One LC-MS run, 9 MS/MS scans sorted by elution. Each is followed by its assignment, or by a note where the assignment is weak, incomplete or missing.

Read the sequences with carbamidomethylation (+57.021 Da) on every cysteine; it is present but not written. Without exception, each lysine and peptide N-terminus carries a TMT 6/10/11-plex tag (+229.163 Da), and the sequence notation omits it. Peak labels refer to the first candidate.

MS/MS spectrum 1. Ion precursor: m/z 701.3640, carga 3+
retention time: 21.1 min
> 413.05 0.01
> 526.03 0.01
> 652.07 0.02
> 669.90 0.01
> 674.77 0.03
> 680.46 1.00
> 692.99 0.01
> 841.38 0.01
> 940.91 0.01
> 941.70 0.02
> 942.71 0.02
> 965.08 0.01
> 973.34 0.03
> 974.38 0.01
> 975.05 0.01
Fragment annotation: -
Peptide call: not identified
Observed mass: 2101.070 Da

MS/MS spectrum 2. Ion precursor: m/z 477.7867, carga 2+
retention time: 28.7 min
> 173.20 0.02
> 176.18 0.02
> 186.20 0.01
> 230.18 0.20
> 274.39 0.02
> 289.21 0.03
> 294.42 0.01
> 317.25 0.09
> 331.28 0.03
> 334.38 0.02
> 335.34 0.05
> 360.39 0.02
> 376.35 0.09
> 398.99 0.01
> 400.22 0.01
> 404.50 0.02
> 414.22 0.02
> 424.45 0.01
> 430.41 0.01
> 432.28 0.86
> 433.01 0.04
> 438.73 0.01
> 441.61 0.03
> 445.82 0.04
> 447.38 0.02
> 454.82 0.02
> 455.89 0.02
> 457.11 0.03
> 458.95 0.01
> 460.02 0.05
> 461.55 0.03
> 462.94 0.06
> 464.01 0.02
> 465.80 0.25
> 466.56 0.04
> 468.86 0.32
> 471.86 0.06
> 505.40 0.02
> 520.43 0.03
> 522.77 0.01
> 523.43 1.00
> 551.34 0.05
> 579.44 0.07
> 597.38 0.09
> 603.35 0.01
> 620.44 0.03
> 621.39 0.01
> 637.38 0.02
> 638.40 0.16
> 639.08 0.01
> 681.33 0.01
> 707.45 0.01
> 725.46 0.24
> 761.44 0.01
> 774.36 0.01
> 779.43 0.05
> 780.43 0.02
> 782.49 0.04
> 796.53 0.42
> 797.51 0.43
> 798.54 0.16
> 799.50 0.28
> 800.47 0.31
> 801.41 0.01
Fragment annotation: -
Peptide call: unassigned
Observed mass: 953.559 Da

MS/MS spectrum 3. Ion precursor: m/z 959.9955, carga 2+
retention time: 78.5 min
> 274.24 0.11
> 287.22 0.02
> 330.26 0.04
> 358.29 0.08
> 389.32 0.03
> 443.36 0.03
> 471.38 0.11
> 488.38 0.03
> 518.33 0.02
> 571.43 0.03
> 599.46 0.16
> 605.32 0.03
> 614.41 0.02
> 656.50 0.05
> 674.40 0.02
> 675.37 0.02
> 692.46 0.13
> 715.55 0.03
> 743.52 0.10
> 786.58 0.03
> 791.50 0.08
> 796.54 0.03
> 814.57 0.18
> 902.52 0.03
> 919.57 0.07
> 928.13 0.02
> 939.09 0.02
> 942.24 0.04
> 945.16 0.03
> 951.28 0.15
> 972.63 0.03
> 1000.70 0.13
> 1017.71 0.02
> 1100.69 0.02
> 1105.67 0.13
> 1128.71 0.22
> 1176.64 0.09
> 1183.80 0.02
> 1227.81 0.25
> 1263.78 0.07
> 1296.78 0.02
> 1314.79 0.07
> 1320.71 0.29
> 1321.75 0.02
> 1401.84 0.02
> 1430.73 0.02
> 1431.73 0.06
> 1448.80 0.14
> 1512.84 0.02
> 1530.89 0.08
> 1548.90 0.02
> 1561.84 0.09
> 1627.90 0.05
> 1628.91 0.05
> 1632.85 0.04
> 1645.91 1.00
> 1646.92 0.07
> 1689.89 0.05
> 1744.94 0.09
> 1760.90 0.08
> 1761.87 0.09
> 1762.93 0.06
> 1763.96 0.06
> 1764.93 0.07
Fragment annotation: 274.24 is y2; 287.22 is b1; 330.26 is a2; 358.29 is b2; 389.32 is y3; 443.36 is a3; 471.38 is b3; 518.33 is y4; 571.43 is a4; 599.46 is b4; 605.32 is y5; 656.50 is b5; 674.40 is y6-H2O; 692.46 is y6; 715.55 is a6; 743.52 is b6; 786.58 is a7; 791.50 is y7; 796.54 is b7-H2O; 814.57 is b7; 902.52 is y8-NH3; 919.57 is y8; 951.28 is prec-H2O++; 972.63 is a8; 1000.70 is b8; 1100.69 is a9; 1105.67 is y9; 1128.71 is b9; 1176.64 is y10; 1227.81 is b10; 1263.78 is y11; 1296.78 is b11-H2O; 1314.79 is b11; 1320.71 is y12; 1321.75 is y12 isotope; 1401.84 is b12; 1430.73 is y13-H2O; 1431.73 is y13-NH3; 1448.80 is y13; 1512.84 is b13-H2O; 1530.89 is b13; 1561.84 is y14; 1627.90 is b14-H2O; 1632.85 is y15; 1645.91 is b14; 1646.92 is b14 isotope; 1744.94 is b15
Peptide call: GALQGSAWQVSSEDVR
Conf.: 99%
Calculated monoisotopic mass: 1917.9747 Da | Mass error: +0.9 ppm | Bond coverage: 15 of 15 | Observed mass: 1917.976 Da

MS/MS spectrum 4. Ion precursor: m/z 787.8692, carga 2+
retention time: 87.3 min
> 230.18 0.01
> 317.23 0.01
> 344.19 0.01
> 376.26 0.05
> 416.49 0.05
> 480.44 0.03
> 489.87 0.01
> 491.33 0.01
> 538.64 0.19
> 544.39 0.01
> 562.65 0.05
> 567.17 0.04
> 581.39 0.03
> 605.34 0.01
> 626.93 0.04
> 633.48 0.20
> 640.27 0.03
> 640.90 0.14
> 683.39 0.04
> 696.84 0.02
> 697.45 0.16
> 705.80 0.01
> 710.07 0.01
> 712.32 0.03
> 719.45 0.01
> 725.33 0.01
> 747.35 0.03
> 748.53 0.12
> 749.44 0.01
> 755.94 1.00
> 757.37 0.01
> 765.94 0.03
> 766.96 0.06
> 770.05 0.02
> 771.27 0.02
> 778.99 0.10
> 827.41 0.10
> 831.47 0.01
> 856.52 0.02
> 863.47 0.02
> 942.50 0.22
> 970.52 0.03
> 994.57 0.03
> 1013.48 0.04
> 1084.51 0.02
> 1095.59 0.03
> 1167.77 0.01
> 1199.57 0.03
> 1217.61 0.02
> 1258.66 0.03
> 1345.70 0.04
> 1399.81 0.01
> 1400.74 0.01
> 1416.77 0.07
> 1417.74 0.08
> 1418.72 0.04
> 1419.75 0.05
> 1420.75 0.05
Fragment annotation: 697.45 is a4; 778.99 is prec-H2O++; 856.52 is b5; 942.50 is a6; 970.52 is b6
Peptide call: NFSFMNPGM[+15.9949]ER
Conf.: 90%
Calculated monoisotopic mass: 1573.7220 Da | Mass error: +1.2 ppm | Bond coverage: 2 of 10 | Observed mass: 1573.724 Da

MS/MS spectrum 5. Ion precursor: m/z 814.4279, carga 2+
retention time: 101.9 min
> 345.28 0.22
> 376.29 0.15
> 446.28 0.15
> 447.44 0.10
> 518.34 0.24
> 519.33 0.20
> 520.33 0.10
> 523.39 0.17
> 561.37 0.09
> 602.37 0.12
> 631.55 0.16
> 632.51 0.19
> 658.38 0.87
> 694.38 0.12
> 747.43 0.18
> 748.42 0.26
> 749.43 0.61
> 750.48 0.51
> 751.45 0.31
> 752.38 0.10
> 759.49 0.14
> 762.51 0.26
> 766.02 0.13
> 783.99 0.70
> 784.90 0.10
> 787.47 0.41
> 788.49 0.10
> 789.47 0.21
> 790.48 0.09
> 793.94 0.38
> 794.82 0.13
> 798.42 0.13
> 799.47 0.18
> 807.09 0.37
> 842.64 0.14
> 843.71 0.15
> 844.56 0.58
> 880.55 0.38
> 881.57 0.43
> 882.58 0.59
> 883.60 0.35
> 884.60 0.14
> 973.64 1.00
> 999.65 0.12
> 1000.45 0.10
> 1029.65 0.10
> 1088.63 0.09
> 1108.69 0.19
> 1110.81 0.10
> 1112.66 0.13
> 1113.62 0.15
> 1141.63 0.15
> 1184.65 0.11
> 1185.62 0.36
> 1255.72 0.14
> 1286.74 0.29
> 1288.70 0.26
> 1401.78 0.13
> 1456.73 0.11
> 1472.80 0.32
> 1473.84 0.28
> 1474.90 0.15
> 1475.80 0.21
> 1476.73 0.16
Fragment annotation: -
Peptide call: not identified
Observed mass: 1626.841 Da

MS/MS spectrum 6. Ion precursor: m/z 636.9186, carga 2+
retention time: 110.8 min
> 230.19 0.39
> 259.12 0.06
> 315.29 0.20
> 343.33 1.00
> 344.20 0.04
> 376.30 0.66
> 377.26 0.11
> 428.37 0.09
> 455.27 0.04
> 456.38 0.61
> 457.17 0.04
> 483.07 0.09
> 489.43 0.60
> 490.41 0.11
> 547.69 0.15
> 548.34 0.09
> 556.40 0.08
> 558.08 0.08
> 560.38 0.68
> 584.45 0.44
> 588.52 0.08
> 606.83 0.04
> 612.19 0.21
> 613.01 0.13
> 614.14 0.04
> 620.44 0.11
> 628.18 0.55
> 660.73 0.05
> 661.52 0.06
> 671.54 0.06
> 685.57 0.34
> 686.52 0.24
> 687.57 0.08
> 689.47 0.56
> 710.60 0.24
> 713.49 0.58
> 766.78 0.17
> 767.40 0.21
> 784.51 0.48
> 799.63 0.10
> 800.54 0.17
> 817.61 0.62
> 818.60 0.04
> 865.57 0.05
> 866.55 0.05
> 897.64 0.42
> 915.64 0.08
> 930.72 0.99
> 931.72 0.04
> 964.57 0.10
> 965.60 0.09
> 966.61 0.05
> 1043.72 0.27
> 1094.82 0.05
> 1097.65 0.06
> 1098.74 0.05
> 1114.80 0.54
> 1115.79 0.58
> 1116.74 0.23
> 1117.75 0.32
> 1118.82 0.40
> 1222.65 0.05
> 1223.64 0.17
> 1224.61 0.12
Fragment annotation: 315.29 is a1; 343.33 is b1; 376.30 is y1; 377.26 is y1 isotope; 428.37 is a2; 456.38 is b2; 489.43 is y2; 490.41 is y2 isotope; 556.40 is a3; 560.38 is y3; 584.45 is b3; 628.18 is prec-H2O++; 671.54 is y4-H2O; 689.47 is y4; 713.49 is b4; 767.40 is b5-NH3; 784.51 is b5; 799.63 is y5-H2O; 800.54 is y5-NH3; 817.61 is y5; 818.60 is y5 isotope; 897.64 is b6; 930.72 is y6; 931.72 is y6 isotope
Peptide call: LLQEALK
Conf.: 90%
Calculated monoisotopic mass: 1271.8219 Da | Mass error: +0.6 ppm | Bond coverage: 6 of 6 | Observed mass: 1271.823 Da

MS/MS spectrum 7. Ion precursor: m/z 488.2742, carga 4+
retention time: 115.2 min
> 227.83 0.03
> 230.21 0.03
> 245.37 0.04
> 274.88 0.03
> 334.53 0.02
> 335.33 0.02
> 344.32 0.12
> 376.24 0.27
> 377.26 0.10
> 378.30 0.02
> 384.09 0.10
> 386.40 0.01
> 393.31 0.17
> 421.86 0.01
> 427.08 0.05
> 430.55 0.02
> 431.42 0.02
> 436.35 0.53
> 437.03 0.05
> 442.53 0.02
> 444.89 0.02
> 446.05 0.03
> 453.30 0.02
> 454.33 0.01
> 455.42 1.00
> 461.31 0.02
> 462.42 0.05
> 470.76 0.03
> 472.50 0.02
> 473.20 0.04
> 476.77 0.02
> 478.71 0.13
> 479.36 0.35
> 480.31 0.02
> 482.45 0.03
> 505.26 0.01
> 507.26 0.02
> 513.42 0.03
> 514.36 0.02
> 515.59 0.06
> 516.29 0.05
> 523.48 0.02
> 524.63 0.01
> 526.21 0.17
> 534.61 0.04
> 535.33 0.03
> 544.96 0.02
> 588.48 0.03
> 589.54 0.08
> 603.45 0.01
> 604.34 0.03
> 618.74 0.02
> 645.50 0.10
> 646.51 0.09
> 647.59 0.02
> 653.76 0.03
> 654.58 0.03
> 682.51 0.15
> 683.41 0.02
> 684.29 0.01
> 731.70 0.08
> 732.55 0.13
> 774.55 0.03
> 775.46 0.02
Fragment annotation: -
Peptide call: no reliable match
Observed mass: 1949.068 Da

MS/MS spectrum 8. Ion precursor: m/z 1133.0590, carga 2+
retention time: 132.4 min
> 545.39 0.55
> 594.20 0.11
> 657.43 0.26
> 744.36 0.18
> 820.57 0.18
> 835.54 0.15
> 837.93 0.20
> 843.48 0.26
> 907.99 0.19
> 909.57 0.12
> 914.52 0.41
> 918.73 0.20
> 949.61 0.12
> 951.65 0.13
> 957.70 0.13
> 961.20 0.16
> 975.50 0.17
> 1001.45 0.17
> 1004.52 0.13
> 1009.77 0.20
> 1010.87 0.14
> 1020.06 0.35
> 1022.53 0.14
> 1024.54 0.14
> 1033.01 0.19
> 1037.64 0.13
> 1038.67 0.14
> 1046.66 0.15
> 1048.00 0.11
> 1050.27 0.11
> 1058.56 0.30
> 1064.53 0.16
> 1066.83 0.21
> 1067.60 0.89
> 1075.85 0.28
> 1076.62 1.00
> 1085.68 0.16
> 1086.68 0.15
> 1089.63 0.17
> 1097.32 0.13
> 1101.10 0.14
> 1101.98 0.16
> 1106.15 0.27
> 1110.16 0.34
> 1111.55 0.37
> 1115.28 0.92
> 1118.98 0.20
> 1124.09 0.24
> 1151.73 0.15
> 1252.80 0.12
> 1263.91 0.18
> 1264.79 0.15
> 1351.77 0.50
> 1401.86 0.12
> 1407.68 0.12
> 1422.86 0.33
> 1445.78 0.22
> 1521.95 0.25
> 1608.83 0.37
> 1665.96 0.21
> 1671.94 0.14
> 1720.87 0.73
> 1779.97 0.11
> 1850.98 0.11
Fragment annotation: -
Peptide call: none found
Observed mass: 2264.103 Da

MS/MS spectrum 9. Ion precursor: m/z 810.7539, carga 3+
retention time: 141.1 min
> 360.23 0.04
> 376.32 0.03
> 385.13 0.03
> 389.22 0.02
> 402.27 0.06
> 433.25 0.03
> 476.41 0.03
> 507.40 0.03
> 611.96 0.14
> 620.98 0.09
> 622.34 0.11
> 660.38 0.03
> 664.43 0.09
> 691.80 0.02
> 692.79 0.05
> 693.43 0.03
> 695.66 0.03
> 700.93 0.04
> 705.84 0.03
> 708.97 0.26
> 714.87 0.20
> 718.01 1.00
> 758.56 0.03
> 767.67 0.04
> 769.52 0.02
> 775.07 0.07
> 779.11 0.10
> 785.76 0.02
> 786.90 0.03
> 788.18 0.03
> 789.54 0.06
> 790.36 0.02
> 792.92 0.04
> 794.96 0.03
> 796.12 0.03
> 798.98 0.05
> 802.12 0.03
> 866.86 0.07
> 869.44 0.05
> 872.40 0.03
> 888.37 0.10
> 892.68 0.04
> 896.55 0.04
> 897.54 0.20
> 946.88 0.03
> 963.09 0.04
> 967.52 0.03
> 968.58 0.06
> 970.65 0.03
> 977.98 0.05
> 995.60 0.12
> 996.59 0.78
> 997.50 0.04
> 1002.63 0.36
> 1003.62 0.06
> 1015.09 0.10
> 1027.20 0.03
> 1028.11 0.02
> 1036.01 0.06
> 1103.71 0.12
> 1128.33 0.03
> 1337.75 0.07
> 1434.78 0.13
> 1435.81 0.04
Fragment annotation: -
Peptide call: no confident match
Observed mass: 2429.240 Da

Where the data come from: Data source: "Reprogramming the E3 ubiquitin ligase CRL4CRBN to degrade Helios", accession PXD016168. Source species: Homo sapiens. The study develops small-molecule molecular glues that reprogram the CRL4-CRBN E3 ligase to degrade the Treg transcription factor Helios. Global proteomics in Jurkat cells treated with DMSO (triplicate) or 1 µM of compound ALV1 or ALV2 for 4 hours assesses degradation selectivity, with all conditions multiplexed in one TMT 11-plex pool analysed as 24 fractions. Sample conditions: run type: fraction series; strain: Jurkat; material: cells; health: T-cell acute lymphoblastic leukemia cell line; time: 4 hours; tmt channels: vehicle (DMSO) x3, ALV1 1 µM, ALV2 1 µM; fraction: 16. Cleavage enzyme: trypsin. The instrument was Orbitrap Fusion Lumos, and the fragmentation method was CID. MS2 resolution: low (0.5 m/z tolerance).